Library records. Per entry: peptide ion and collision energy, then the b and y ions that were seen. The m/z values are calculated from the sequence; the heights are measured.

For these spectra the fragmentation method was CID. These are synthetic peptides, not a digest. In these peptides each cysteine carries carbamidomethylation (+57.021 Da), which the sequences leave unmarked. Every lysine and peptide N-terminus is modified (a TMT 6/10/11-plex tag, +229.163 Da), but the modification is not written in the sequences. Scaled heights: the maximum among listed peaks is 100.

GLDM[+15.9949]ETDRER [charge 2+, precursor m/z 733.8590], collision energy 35
287.192	3	b1
304.162	9	y2
400.276	6	b2
460.263	49	y3
476.711	4	y7++
515.303	100	b3
575.290	1	y4
582.282	1	b8++
646.803	22	b9++
662.338	3	b4
676.337	8	y5
791.381	7	b5
805.380	1	y6
892.428	3	b6
952.415	41	y7
1007.455	61	b7
1067.442	1	y8
1163.556	2	b8
1292.599	24	b9

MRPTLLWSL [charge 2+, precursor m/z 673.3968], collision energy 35
219.134	5	y2
358.210	2	b4++
361.211	3	b1
405.213	4	y3
414.752	8	b5++
471.294	37	b6++
517.312	8	b2
518.297	2	y4
564.333	100	b7++
607.849	91	b8++
614.365	1	b3
631.381	3	y5
715.412	2	b4
828.496	11	b5
829.482	6	y7
941.580	49	b6
985.583	3	y8
1127.660	19	b7
1214.692	3	b8

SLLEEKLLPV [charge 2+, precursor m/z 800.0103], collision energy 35
317.202	7	b1
328.223	4	y3
430.286	14	b2
441.307	2	y4
528.829	22	y7++
543.370	16	b3
579.860	56	b6++
636.402	100	b7++
641.913	6	y9++
672.413	24	b4
741.471	3	b9++
801.456	1	b5
927.608	14	y6
1056.650	14	y7
1158.714	9	b6
1169.734	9	y8
1271.797	18	b7
1282.818	5	y9

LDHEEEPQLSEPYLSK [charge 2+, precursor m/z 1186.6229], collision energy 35
376.276	15	y1
458.281	40	b2
463.308	25	y2
576.392	8	y3
595.340	14	b3
647.366	41	y9++
695.893	3	y10++
724.383	20	b4
739.455	3	y4
768.873	3	b11++
824.935	6	y12++
836.508	95	y5
853.425	41	b5
955.473	5	b14++
957.986	1	y14++
965.551	18	y6
982.468	100	b6
1015.499	2	y15++
1052.583	36	y7
1079.521	4	b7
1165.667	6	y8
1207.579	15	b8
1293.725	10	y9
1320.663	14	b9
1390.778	94	y10
1407.695	2	b10
1519.821	21	y11
1536.738	39	b11
1648.863	10	y12
1777.906	5	y13
1796.854	4	b13
1909.938	14	b14
1914.965	14	y14
1996.970	4	b15

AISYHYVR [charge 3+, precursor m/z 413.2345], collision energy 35
175.119	10	y1
274.187	15	y2
287.658	65	y4++
301.207	12	b1
369.190	22	y5++
401.226	47	b5++
437.251	100	y3
469.248	5	y7++
482.758	9	b6++
501.323	36	b3
532.292	6	b7++
574.310	33	y4
664.387	62	b4
737.373	3	y5
801.446	1	b5
824.405	1	y6

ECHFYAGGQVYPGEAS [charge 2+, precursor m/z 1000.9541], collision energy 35
460.204	49	y5
519.243	6	b2
576.261	3	b8++
623.267	23	y6
640.290	32	b9++
656.302	8	b3
689.824	45	b10++
722.336	3	y7
741.836	6	y14++
771.356	53	b11++
803.371	10	b4
819.882	3	b12++
821.851	2	y15++
848.393	8	b13++
850.394	5	y8
907.416	2	y9
912.914	28	b14++
948.433	50	b15++
964.437	7	y10
966.434	14	b5
1035.474	3	y11
1037.471	13	b6
1094.493	5	b7
1151.514	5	b8
1198.537	3	y12
1279.573	14	b9
1378.641	41	b10
1541.704	100	b11

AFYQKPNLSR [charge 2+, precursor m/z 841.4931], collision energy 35
262.151	3	y2
301.207	35	b1
375.235	5	y3
448.276	43	b2
472.298	12	y6++
489.278	3	y4
536.327	7	y7++
548.831	18	b5++
586.331	100	y5
597.358	3	b6++
611.339	27	b3
617.859	19	y8++
654.379	24	b7++
691.393	41	y9++
710.921	35	b8++
739.398	38	b4
754.437	36	b9++
943.589	47	y6
1071.647	36	y7
1096.656	82	b5
1193.708	1	b6
1234.711	53	y8
1307.751	11	b7
1381.779	58	y9
1420.835	11	b8
1507.867	42	b9

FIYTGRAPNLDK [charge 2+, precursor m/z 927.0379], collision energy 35
376.276	67	y1
377.239	15	b1
490.323	13	b2
491.303	4	y2
519.800	1	b7++
600.849	2	y9++
604.387	3	y3
625.348	3	b9++
653.386	7	b3
681.890	5	b10++
718.430	2	y4
738.922	85	y11++
754.434	6	b4
811.455	4	b5
815.482	17	y5
886.520	21	y6
967.556	12	b6
1038.593	11	b7
1042.621	1	y7
1099.642	5	y8
1135.646	2	b8
1200.690	7	y9
1249.689	5	b9
1362.773	6	b10
1363.753	15	y10
1476.837	17	y11
1477.800	100	b11

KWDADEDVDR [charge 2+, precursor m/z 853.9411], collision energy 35
290.146	1	y2
389.214	39	y3
504.241	15	y4
537.803	11	b5++
587.428	18	b1
602.324	1	b6++
633.284	73	y5
659.838	18	b7++
709.372	4	b8++
748.311	4	y6
766.885	37	b9++
773.507	7	b2
819.348	88	y7
888.534	100	b3
934.375	5	y8
959.571	3	b4
1074.598	83	b5
1120.454	16	y9
1203.641	13	b6
1318.668	54	b7
1417.736	3	b8
1532.763	55	b9